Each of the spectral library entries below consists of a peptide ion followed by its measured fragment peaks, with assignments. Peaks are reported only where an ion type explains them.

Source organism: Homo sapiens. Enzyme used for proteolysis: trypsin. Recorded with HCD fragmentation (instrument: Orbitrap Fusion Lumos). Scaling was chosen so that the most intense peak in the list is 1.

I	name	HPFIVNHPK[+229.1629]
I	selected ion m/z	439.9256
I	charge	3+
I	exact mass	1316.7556
110.071: 0.913 "H immonium"
120.081: 0.038 "F immonium"
207.124: 0.014 "a(2)"
217.111: 0.014 "b(2)-H2O"
217.133: 0.164 "int. PF-CO"
224.114: 0.027 "int. NH-CO"
230.170: 0.274 "tag ion"
233.165: 0.040 "int. FI-CO"
235.119: 0.188 "b(2)"
237.168: 0.145 "y(2)(2+)"
245.128: 0.192 "int. PF"
252.109: 0.037 "int. NH"
261.160: 0.033 "int. FI"
305.698: 0.026 "y(3)(2+)"
351.176: 0.027 "int. VNH"
354.204: 0.020 "y(4)-NH3(2+)"
358.213: 0.110 "int. PFI"
362.720: 0.018 "y(4)(2+)"
364.177: 0.217 "b(3)-H2O"
376.276: 0.354 "y(1)"
382.187: 0.024 "b(3)"
403.739: 0.021 "y(5)-NH3(2+)"
412.256: 0.022 "y(5)(2+)"
457.281: 0.024 "int. PFIV"
460.285: 0.015 "y(6)-NH3(2+)"
468.796: 0.014 "y(6)(2+)"
473.328: 1.000 "y(2)"
477.259: 0.017 "b(4)-H2O"
495.272: 0.031 "b(4)"
533.818: 0.029 "y(7)-NH3(2+)"
542.333: 0.041 "y(7)(2+)"
571.326: 0.014 "int. PFIVN"
576.330: 0.025 "b(5)-H2O"
590.855: 0.015 "y(8)(2+)"
594.342: 0.016 "b(5)"
610.387: 0.037 "y(3)"
680.384: 0.027 "a(6)"
690.371: 0.106 "b(6)-H2O"
707.402: 0.020 "y(4)-NH3"
708.384: 0.048 "b(6)"
724.424: 0.054 "y(4)"
823.495: 0.052 "y(5)"
Certainty: near certain, 99%

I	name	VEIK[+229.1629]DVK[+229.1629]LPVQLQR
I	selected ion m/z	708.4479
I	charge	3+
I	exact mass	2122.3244
158.092: 0.068 "y(1)-NH3"
175.118: 0.487 "y(1)"
201.122: 0.075 "a(2)"
229.119: 0.114 "b(2)"
230.169: 1.000 "tag ion"
303.174: 0.060 "y(2)"
438.270: 0.066 "int. LPVQ"
586.379: 0.054 "int. IK[+229.1629]D"
605.901: 0.074 "y(8)(2+)"
632.415: 0.146 "y(12)(3+)"
635.909: 0.393 "b(7)(2+)"
655.430: 0.870 "y(9)(2+)"
692.449: 0.267 "b(8)(2+)"
712.934: 0.082 "y(10)(2+)"
740.443: 0.484 "y(6)"
740.975: 0.078 "b(9)(2+)"
790.509: 0.185 "b(10)(2+)"
814.488: 0.443 "b(5)"
853.521: 0.180 "y(7)"
854.543: 0.263 "b(11)(2+)"
913.566: 0.088 "b(6)"
975.101: 0.150 "b(13)(2+)"
1210.786: 0.077 "y(8)"
Certainty: near certain, 99%

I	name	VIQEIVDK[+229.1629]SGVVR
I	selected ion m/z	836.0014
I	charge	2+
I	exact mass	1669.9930
175.118: 0.288 "y(1)"
185.164: 0.298 "a(2)"
213.159: 0.126 "b(2)"
230.170: 0.385 "tag ion"
242.149: 0.061 "int. IQ"
257.161: 0.056 "y(2)-NH3"
258.108: 0.132 "int. QE"
341.219: 0.179 "b(3)"
371.193: 0.131 "int. IQE"
437.787: 1.000 "y(6)(2+)"
470.259: 0.211 "b(4)"
495.307: 0.048 "y(7)(2+)"
517.310: 0.102 "y(5)"
544.838: 0.046 "y(8)(2+)"
601.380: 0.259 "y(9)(2+)"
665.900: 0.055 "y(10)(2+)"
720.920: 0.126 "y(11)-H2O(2+)"
721.416: 0.183 "y(11)-NH3(2+)"
729.926: 0.472 "y(11)(2+)"
786.470: 0.359 "y(12)(2+)"
826.996: 0.143 "p-H2O(2+)"
874.566: 0.354 "y(6)"
972.567: 0.082 "y(7)-NH3"
989.595: 0.207 "y(7)"
1071.639: 0.103 "y(8)-NH3"
1088.659: 0.399 "y(8)"
1154.694: 0.071 "b(8)"
1201.738: 0.245 "y(9)"
1330.789: 0.308 "y(10)"
1397.838: 0.078 "b(11)"
1441.821: 0.180 "y(11)-NH3"
1458.846: 0.198 "y(11)"
Certainty: near certain, 99%